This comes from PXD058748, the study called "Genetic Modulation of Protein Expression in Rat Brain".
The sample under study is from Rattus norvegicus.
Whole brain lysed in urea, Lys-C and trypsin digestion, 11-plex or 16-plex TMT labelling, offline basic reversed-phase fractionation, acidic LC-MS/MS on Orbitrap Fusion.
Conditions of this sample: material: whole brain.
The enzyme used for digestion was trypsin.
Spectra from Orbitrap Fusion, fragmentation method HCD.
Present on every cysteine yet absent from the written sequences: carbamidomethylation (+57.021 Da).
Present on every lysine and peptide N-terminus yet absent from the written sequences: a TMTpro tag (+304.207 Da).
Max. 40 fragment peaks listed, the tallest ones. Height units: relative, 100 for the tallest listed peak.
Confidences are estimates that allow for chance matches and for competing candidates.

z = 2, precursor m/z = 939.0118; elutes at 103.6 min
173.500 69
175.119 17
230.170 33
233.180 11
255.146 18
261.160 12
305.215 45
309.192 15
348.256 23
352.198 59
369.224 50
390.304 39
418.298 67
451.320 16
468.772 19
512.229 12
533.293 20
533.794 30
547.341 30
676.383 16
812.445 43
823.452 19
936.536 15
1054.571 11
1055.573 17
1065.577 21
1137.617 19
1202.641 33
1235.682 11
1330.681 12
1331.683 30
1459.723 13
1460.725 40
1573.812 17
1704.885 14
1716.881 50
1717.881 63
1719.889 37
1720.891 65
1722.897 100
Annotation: {"175.119": "y1", "255.146": "y2-NH3", "305.215": "tag ion", "352.198": "y3-NH3", "369.224": "y3", "390.304": "a1", "418.298": "b1", "512.229": "y4-NH3", "547.341": "b2", "676.383": "b3", "812.445": "y7", "823.452": "b4", "936.536": "b5", "1054.571": "y9", "1065.577": "b6", "1235.682": "b8", "1330.681": "y11", "1459.723": "y12"}
Matches: {"IEEFLEAVLCPPR": "99%"}
Modified residues: only the fixed ones
Elemental formula: C79[13C]7H138N18[15N]2O24S
Calculated mass: 1876.0089 Da
Precursor mass error: +0.1 ppm
Matched intensity: 41%
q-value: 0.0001
Taxon: Rattus norvegicus
Stretches of unproven order: A7-V8, L9-C10